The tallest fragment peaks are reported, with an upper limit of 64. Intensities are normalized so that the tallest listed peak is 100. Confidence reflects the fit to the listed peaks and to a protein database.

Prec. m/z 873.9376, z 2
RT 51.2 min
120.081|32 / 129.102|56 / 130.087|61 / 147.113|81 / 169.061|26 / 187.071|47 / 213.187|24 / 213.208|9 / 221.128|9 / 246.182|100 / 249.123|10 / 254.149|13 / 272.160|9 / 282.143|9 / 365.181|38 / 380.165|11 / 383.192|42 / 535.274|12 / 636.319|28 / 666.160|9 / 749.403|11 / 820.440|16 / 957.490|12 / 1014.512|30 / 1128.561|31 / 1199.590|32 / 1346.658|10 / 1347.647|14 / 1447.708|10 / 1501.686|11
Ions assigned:
* 246.182 = y2
* 147.113 = y1
* 130.087 = y1-NH3
* 129.102 = y1-H2O
* 187.071 = b2
* 383.192 = b4-H2O
* 120.081 = Imm-F
* 1199.590 = y12
* 1128.561 = y11
* 1014.512 = y10
* 636.319 = y6
* 169.061 = b2-H2O
* 820.440 = y8
* 535.274 = y5
* 957.490 = y9
* 1501.686 = b15
* 380.165 = ANGH internal
* 749.403 = y7
* 249.123 = TF internal
* 1447.708 = y14
* 1346.658 = y13
* 221.128 = TF-CO internal
* 272.160 = a3
* 282.143 = b3-H2O
Interpretation: EGLTFANGHALTSSDVK
Probability correct: 99%
Elemental formula: C75H119N21O27 | Theoretical neutral mass: 1745.8584 Da | Backbone bonds with an ion: 13 of 16 | Order not shown by the fragments: E1-G2, S13-D15

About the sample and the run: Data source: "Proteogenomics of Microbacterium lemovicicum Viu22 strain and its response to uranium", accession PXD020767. Sample from Microbacterium sp. LEw-1055. Recorded for this sample: strain: Viu22. Digestion was done with trypsin. MS instrument: Q Exactive HF.